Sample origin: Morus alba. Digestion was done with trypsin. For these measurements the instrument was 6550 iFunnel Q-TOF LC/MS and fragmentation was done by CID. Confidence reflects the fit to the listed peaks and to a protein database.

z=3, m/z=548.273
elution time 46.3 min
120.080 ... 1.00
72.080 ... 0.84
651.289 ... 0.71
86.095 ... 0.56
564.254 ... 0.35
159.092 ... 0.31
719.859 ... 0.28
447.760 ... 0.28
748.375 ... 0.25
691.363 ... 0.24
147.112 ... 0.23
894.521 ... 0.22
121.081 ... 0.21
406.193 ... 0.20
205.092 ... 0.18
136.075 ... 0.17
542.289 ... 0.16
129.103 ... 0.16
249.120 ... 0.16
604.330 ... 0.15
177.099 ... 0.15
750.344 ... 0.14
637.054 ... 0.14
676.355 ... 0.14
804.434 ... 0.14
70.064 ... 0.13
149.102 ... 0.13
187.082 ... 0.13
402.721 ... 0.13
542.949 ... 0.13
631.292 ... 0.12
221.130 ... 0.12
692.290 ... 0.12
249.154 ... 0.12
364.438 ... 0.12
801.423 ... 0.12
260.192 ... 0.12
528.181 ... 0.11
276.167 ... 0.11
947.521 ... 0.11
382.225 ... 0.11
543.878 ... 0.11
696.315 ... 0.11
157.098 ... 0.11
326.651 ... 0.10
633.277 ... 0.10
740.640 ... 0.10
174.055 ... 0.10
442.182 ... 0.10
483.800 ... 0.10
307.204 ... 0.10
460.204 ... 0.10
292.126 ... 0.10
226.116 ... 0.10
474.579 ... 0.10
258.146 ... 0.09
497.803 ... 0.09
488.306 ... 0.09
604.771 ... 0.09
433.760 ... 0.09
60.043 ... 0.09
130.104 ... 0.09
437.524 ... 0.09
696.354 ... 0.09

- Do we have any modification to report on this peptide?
  No, nothing to report.

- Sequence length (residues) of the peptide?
  Peptide length = 14 residues.

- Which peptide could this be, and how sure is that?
  FGSFQESSREDLIK, 0.99

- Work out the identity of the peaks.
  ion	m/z
F immonium	120.080
L/I immonium	86.095
y12(2+)	719.859
y13(2+)	748.375
y1	147.112
y1-18	129.103
a2	177.099
y11(2+)	676.355
y2	260.192
y8	947.521
b3	292.126
y4	488.306
S immonium	60.043

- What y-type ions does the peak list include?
  y1, y2, y4, y8, y11, y12 and y13.